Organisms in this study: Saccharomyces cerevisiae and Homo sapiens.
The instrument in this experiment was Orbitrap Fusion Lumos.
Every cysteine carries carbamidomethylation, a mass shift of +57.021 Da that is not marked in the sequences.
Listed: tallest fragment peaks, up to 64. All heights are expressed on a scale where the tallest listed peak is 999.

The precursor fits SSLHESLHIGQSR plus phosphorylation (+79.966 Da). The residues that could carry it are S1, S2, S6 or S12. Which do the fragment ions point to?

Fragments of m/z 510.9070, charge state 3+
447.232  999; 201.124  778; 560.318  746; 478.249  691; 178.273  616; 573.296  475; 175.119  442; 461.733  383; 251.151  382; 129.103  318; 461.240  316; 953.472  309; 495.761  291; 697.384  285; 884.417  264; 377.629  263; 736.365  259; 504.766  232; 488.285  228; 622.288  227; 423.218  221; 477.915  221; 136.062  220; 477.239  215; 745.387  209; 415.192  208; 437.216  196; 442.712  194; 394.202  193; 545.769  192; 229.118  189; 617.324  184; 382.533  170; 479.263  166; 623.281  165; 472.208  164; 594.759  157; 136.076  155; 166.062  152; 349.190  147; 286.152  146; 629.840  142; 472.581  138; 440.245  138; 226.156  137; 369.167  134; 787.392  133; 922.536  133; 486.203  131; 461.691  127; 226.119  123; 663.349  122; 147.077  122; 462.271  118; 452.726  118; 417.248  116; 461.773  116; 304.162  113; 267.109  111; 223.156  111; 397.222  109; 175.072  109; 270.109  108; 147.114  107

b2 at 175.072 and y10^2 at 622.288 can be matched with the modification on S6, but not with it on S2. ion(s): b2 at 175.072 and y10^2 at 622.288 | fits: S6 | does not fit: S1. The assignment to S6 agrees with y4 at 447.232, y5 at 560.318 and y6 at 697.384, while the assignment to S12 does not. The modification is located at S6, i.e. SSLHES(ph)LHIGQSR.

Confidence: 99%
Fragment matches:
147.08: a2
175.07: b2
175.12: y1
349.19: y6^2
397.22: y7-NH3^2
415.19: y10^3
437.22: b8-H3PO4^2
440.25: y8-H3PO4^2
447.23: y4
478.25: parent-H3PO4^3
486.20: b8^2
504.77: y9-H3PO4^2
560.32: y5
573.30: y10-H3PO4^2
622.29: y10^2
623.28: b6-H3PO4
629.84: y11-H3PO4^2
697.38: y6
736.37: b7-H3PO4